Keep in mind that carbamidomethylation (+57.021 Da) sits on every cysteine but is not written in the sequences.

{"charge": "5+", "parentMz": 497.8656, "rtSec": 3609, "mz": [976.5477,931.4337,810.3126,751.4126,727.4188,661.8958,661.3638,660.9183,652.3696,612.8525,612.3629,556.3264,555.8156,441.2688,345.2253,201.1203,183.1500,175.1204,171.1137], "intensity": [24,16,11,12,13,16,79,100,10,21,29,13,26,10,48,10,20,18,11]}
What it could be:
#1 AVEM(+15.99)DRFDGKPLINRPVADGIR 90%
Formula: C107H177N33O33S; Theoretical neutral mass: 2484.2907 Da; Share of listed intensity explained: 32%; Bond coverage: 6 of 21
Annotation:
y1: 175.1204
y3: 345.2253
y7: 727.4188
y10++: 555.8156
y11++: 612.3629
b2: 171.1137
y12-NH3++: 652.3696

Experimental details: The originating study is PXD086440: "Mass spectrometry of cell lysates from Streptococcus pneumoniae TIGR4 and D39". Organisms in this study: Streptococcus pneumoniae TIGR4 and Streptococcus pneumoniae D39. Experimental condition: strain: TIGR4; genotype: wild type; material: cell lysate; extract: size-exclusion fractions 4-5, >10 kDa, SDS-PAGE band. Proteolysis was carried out with trypsin. Acquisition instrument: Q Exactive HF.